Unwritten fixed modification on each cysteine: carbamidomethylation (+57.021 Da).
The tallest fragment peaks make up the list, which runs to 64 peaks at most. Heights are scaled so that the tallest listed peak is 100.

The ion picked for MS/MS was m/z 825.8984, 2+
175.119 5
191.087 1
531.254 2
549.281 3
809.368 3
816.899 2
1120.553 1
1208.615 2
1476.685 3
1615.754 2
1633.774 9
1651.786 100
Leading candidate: NAQEAHEAIRPSGDR 60%
Neutral mass: 1649.782 Da
What each peak is:
| m/z | ion |
|---|---|
| 175.119 | y1 |
| 531.254 | y5 |
| 816.899 | p-H2O++ |
| 1120.553 | b10 |
| 1208.615 | y11 |
| 1476.685 | b14 |

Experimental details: The material is from Streptomyces rimosus subsp. rimosus. Conditions of this sample: material: cells. Peptides were generated by digestion with trypsin. MS/MS acquired on Q Exactive HF. Fragment m/z values are singly charged equivalents where a charge could be assigned, and as recorded otherwise.